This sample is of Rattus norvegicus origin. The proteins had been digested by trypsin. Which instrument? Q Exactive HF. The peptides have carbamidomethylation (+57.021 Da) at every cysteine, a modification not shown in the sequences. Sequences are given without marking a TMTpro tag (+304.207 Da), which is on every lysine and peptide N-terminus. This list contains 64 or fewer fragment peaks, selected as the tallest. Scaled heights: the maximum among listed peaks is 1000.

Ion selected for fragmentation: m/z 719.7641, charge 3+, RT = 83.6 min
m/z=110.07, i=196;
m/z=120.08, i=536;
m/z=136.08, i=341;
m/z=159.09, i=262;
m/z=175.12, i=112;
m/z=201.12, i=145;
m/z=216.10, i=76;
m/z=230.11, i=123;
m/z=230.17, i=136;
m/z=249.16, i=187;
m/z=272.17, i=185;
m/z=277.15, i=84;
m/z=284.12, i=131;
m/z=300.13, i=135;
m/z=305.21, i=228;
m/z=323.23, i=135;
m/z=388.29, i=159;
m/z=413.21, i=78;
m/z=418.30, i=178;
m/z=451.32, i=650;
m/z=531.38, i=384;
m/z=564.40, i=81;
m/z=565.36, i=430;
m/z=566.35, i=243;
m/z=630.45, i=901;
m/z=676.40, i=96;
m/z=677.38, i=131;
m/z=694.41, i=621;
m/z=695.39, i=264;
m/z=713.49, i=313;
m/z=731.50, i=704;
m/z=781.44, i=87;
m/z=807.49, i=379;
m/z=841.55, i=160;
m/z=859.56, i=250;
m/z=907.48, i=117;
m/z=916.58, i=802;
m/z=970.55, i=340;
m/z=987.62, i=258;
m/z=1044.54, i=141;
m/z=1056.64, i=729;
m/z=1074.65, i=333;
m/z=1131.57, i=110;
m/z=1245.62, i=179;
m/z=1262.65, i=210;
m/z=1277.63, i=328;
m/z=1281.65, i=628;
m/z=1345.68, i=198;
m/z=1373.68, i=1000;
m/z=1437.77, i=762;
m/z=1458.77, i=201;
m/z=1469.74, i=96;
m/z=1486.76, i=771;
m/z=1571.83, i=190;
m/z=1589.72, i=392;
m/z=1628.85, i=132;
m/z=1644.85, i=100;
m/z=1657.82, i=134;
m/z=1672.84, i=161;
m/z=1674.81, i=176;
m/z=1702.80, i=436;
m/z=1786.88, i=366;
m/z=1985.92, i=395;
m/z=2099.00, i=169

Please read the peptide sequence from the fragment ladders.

Precursor at m/z 719.7641 and 3+, hence neutral mass 2156.270 Da.

Beginning at water plus a proton (19.018), read the y ions from the C-terminus:
y1 451.32: +432.30 = K(+304.21)
y2 565.36: +114.04 = N
y3 694.41: +129.05 = E
y4 807.49: +113.08 = L/I
y5 970.55: +163.06 = Y
Interval from the last y ion to the full peptide (MH+): 1186.73 = an unresolved gap

b series, read from the N-terminus, beginning at a proton (1.007):
b1 418.30: +417.29 = L/I with the terminal +304.21
b2 531.38: +113.08 = L/I
b3 630.45: +99.07 = V
b4 731.50: +101.05 = T
b5 859.56: +128.06 = Q
b6 916.58: +57.02 = G
b7 987.62: +71.04 = A
b8 1074.65: +87.03 = S

Across the two ladders, b 1074.65 to the complement of y 970.55: 113.09 = L/I

The matching sequence is LLVTQGASIYIENK, which has a calculated mass of 2156.270 Da. These steps cannot tell L from I.

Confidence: 99%
Interpreted peaks: 136.08 -> immonium Y | 201.12 -> int VT | 216.10 -> int GAS | 230.11 -> int TQ | 249.16 -> int IY-CO | 277.15 -> int IY | 305.21 -> cleaved tag | 418.30 -> b(1) | 451.32 -> y(1) | 531.38 -> b(2) | 565.36 -> y(2) | 630.45 -> b(3) | 676.40 -> y(3)-H2O | 677.38 -> y(3)-NH3 | 694.41 -> y(3) | 713.49 -> b(4)-H2O | 731.50 -> b(4) | 807.49 -> y(4) | 841.55 -> b(5)-H2O | 859.56 -> b(5) | 916.58 -> b(6) | 970.55 -> y(5) | 987.62 -> b(7) | 1056.64 -> b(8)-H2O | 1074.65 -> b(8)